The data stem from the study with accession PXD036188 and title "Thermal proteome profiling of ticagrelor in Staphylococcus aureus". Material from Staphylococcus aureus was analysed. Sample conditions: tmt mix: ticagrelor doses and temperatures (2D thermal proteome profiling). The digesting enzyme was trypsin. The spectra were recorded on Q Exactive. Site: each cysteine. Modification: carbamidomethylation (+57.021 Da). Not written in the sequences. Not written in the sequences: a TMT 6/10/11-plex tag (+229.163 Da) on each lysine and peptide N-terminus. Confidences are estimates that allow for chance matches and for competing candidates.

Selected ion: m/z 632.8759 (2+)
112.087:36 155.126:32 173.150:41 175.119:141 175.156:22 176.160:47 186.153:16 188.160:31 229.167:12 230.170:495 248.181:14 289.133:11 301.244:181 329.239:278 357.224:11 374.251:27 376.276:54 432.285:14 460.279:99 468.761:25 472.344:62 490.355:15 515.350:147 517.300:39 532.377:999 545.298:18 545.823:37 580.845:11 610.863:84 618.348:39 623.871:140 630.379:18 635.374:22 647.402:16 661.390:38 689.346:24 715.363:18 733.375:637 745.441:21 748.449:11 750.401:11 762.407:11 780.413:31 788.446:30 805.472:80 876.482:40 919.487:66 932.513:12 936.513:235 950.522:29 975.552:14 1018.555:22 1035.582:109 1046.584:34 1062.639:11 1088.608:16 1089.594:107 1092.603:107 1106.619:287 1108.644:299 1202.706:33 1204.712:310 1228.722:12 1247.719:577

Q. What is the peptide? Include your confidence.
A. {"VMGTDKR": "very high"}

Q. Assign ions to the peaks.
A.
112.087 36 immonium R-NH3
155.126 32 none
173.150 41 none
175.119 141 y1+
175.156 22 none
176.160 47 none
186.153 16 none
188.160 31 none
229.167 12 none
230.170 495 cleaved tag
248.181 14 none
289.133 11 none
301.244 181 a1+
329.239 278 b1+
357.224 11 none
374.251 27 none
376.276 54 none
432.285 14 a2+
460.279 99 b2+
468.761 25 y6++
472.344 62 none
490.355 15 none
515.350 147 y2-NH3+
517.300 39 b3+
532.377 999 y2+
545.298 18 none
545.823 37 b6++
580.845 11 none
610.863 84 none
618.348 39 b4+
623.871 140 prec-H2O++
630.379 18 y3-NH3+
635.374 22 none
647.402 16 y3+
661.390 38 none
689.346 24 none
715.363 18 b5-H2O+
733.375 637 b5+
745.441 21 none
748.449 11 y4+
750.401 11 none
762.407 11 none
780.413 31 none
788.446 30 y5-NH3+
805.472 80 y5+
876.482 40 none
919.487 66 y6-NH3+
932.513 12 none
936.513 235 y6+
950.522 29 none
975.552 14 none
1018.555 22 none
1035.582 109 none
1046.584 34 none
1062.639 11 none
1088.608 16 none
1089.594 107 none
1092.603 107 none
1106.619 287 none
1108.644 299 none
1202.706 33 none
1204.712 310 none
1228.722 12 none
1247.719 577 none

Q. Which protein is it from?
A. protein-serine/threonine phosphatase (D7S40_01680, A0A641AAG6), residues 167 to 173 (shared; other genes: 6).